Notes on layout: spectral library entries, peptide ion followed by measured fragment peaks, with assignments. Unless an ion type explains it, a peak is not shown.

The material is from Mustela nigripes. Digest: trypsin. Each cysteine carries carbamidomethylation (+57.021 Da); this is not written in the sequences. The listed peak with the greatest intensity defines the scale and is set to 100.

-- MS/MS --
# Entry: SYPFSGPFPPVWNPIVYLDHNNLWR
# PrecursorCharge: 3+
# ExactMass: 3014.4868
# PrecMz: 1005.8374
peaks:
175.119, 8 y1
183.148, 7 internal PI-28
211.144, 6 internal PI
217.134, 29 internal PF-28
223.107, 17 a2
245.128, 21 internal PF
251.102, 6 b2
294.180, 10 internal PPV
314.150, 5 internal PFS-18
332.160, 13 internal PFS
389.180, 13 internal PFSG
594.302, 18 internal PPVWN
702.359, 6 y5
770.406, 8 y12^2
839.423, 30 y6
954.449, 14 y7
1018.519, 5 y16^2
1058.537, 8 y17-17^2
1067.063, 59 y17^2
1067.550, 100 y8
1214.572, 5 b21^2
1230.599, 26 y9
1329.660, 19 y10
1539.799, 34 y12
1653.846, 12 y13
1839.935, 8 y14
Assignment confidence: almost certain